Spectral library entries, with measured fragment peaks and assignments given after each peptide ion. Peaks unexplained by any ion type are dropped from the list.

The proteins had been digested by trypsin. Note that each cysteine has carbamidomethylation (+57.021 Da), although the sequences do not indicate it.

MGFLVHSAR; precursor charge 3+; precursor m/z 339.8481
72.081 14 V immonium
86.097 100 L/I immonium
104.053 81 M immonium
110.072 49 H immonium
120.081 72 F immonium
158.093 4 y1-NH3
161.075 4 a2
175.119 23 y1
177.102 72 int GF-CO
185.165 13 int LV-CO
189.069 5 b2
205.097 28 int GF
213.162 3 int LV
225.099 3 int HS
226.622 4 y4-H2O++
233.165 13 int FL-CO
235.627 35 y4++
237.135 6 int VH
261.159 5 int FL
285.162 13 y5++
318.181 21 int GFL
333.189 52 y3
341.703 12 y6++
443.748 12 y8++
453.217 4 y4-NH3
470.248 90 y4
569.315 47 y5
682.401 24 y6
P(correct): 99%

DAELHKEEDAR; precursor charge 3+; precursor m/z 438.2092
84.044 8 E-H2O immonium
84.081 98 K-NH3 immonium
86.096 100 L/I immonium
88.039 26 a1
101.107 7 K immonium
102.055 20 E immonium
110.071 60 H immonium
112.087 7 R-NH3 immonium
158.092 12 y1-NH3
159.076 69 a2
169.061 26 b2-H2O
175.119 68 y1
187.072 14 b2
246.156 72 y2
361.183 7 y3
499.255 7 y8++
619.261 15 y5
747.368 18 y6
884.422 36 y7
1108.543 13 y9-H2O
P(correct): 99%

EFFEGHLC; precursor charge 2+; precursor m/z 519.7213
84.045 10 E-H2O immonium
86.097 19 L/I immonium
102.055 7 a1
110.072 11 H immonium
120.081 100 F immonium
167.093 3 int GH-CO
179.049 9 y1
195.088 11 int GH
249.123 33 a2
251.151 3 int HL
259.108 4 b2-H2O
277.119 9 b2
292.132 10 y2
306.120 4 int EGH-H2O
308.171 7 int GHL
324.131 7 int EGH
381.665 3 y6++
429.191 6 y3
437.214 4 int EGHL
471.200 5 int FEGH
486.212 16 y4
597.248 7 y5-H2O
615.254 13 y5
762.323 8 y6
P(correct): 99%